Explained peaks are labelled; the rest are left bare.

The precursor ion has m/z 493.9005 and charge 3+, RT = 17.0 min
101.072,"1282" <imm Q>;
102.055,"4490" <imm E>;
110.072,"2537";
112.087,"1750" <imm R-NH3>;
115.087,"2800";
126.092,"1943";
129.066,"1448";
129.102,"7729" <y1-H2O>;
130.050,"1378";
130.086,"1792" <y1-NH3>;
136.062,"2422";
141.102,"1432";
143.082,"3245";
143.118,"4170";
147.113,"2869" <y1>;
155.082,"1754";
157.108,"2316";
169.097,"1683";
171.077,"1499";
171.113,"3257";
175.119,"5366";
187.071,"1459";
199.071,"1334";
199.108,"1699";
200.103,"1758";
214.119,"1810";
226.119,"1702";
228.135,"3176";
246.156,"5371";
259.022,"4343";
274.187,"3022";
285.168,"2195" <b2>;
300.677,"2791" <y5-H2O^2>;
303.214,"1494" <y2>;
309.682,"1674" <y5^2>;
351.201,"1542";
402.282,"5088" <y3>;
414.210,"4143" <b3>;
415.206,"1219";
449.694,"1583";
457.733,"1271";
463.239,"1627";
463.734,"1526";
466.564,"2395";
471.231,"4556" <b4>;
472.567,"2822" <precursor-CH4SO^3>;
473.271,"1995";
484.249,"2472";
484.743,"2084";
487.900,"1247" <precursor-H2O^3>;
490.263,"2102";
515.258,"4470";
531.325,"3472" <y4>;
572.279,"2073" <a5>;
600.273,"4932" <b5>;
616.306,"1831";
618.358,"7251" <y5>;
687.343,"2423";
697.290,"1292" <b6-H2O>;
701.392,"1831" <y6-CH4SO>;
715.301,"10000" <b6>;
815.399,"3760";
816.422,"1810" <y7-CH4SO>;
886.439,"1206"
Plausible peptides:
  RQEGEDM[Oxidation]SEVRK (confidence 99%)
Mods: oxidation on M7; Chemical formula: C57H98N20O24S; Monoisotopic mass: 1478.6784 Da; Precursor error: +0.9 ppm; Bonds covered: 10 of 11; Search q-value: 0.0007

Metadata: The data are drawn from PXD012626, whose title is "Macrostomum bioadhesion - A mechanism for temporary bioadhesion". Organism(s): Macrostomum lignano. Sample details: strain: DV1. The proteins had been digested by trypsin. Instrument: Q Exactive (fragmentation by HCD).